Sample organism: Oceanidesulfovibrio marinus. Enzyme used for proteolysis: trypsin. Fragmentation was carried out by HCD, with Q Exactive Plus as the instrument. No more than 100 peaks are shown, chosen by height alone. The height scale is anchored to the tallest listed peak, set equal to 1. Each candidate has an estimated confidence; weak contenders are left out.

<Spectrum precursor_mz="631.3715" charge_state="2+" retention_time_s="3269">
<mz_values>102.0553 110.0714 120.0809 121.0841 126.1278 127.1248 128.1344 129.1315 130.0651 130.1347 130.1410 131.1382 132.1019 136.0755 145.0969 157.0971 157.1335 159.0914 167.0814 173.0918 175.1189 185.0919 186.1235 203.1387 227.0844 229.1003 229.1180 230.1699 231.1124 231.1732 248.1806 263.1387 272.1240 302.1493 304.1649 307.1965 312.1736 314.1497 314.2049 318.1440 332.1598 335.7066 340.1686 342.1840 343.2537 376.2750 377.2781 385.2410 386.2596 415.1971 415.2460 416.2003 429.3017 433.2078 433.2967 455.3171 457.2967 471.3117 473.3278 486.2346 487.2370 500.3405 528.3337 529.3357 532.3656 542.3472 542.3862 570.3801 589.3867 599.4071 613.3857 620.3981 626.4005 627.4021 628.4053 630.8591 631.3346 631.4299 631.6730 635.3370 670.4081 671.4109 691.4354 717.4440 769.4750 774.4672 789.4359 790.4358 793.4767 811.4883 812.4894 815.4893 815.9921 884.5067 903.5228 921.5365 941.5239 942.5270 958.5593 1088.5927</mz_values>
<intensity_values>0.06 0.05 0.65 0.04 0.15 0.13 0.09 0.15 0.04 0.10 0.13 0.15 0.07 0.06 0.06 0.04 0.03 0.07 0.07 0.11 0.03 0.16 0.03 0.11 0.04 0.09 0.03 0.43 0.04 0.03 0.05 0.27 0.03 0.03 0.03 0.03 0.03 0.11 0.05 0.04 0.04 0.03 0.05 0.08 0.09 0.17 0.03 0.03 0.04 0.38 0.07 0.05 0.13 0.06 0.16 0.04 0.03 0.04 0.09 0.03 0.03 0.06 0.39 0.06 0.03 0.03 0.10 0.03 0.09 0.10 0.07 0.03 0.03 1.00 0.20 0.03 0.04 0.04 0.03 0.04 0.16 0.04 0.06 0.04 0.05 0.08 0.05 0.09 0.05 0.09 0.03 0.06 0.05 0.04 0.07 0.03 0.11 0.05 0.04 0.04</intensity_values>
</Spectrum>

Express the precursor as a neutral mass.
The neutral mass is 1260.728 Da, from (m/z − 1.00728) × 2.

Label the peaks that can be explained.
ion	m/z
y1	132.10
y2	203.14
y6	635.34
b2	415.25
b3	528.33
b4	627.40
b6	811.49
b7	958.56
b6-H2O	793.48
b7-NH3	941.52
a3	500.34
a4	599.41
int PSF-H2O	314.15
int PSF	332.16
int PSFT	433.21
imm F	120.08
cleaved tag	230.17
tag reporter	126.13
tag reporter	127.12
tag reporter	128.13
tag reporter	129.13
tag reporter	130.13
tag reporter	130.14
tag reporter	131.14
imm F M+1	121.08
cleaved tag M+1	231.17
b3 M+1	529.34
b4 M+1	628.41
b6 M+1	812.49
b7-NH3 M+1	942.53

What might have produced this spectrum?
{"(+229.16)-GQLVPSFTAL": 0.99}

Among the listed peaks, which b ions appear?
b2, b3, b4, b6 and b7.

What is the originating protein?
Formate dehydrogenase-N subunit alpha (fdnG, A0ABX6NIA5), residues 701 to 710.

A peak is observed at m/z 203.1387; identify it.
m/z: 203.1387 | Ion: y2 | Description: the last 2 residues (AL), charge 1+

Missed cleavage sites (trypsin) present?
Missed cleavages: none.